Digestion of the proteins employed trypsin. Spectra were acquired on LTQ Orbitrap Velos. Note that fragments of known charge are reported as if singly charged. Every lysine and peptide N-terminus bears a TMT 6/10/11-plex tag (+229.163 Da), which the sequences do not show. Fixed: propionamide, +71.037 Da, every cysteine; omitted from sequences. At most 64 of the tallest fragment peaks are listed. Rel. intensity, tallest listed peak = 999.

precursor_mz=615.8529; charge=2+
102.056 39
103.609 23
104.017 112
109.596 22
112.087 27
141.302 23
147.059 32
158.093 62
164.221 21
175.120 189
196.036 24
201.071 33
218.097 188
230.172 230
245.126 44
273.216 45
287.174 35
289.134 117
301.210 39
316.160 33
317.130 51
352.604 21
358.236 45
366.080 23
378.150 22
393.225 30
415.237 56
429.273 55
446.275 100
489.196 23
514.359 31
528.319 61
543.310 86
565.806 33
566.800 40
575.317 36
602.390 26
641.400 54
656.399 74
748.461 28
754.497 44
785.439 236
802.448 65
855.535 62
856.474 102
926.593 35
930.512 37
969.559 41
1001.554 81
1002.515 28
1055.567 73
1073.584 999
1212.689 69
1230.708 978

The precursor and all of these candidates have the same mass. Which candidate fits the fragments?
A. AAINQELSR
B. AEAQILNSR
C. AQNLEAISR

Option C. Matching the b and y ions to the spectrum gives 5 for A, 4 for B and 12 for C.

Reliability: very high
Assigned peaks:
175.12: y1
446.28: y4
575.32: y5
802.45: y7
930.51: y8
301.21: b1
429.27: b2
543.31: b3
656.40: b4
785.44: b5
856.47: b6
969.56: b7
158.09: y1-NH3
245.13: y2-NH3
273.22: a1
1230.71: precursor
102.06: imm(E)
112.09: imm(R-NH3)
230.17: whole tag